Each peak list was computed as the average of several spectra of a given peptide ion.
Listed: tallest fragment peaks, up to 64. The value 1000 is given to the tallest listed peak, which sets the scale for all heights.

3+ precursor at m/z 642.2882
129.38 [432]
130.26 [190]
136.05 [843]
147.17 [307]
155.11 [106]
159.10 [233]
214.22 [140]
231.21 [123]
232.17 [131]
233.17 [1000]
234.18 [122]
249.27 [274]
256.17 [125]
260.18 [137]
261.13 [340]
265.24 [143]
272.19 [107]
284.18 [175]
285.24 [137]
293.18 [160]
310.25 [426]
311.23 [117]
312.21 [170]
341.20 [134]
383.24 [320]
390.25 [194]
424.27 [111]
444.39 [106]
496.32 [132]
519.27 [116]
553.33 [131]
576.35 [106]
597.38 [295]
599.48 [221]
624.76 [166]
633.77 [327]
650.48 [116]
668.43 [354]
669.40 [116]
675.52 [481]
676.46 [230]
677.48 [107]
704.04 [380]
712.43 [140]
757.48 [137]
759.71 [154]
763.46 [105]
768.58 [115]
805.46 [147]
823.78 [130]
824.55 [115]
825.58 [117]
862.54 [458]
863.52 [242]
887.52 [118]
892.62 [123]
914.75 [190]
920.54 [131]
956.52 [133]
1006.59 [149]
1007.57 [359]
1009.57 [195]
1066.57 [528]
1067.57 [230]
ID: PYEEGPWGFGHAGTEYK - 0.99
Mods: none | Elemental formula: C90H117N21O27 | Calculated monoisotopic mass: 1923.8428 Da
Assigned peaks: immonium Y at 136.05, y1 at 147.17, immonium W at 159.10, a2 at 233.17, b2 at 261.13, y2-NH3 at 293.18, y2 at 310.25, b3 at 390.25, b4 at 519.27, b5 at 576.35, y5 at 597.38, y6 at 668.43, y6 isotope at 669.40, y12^2+ at 675.52, y13^2+ at 704.04, y14^2+ at 768.58, y7 at 805.46, y8 at 862.54, y8 isotope at 863.52, y16^2+ at 914.75, y9 at 1009.57, y10 at 1066.57, y10 isotope at 1067.57

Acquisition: This one is from Zea mays. The fragments were produced by HCD. The fragment scans are low resolution (about ±0.5 m/z).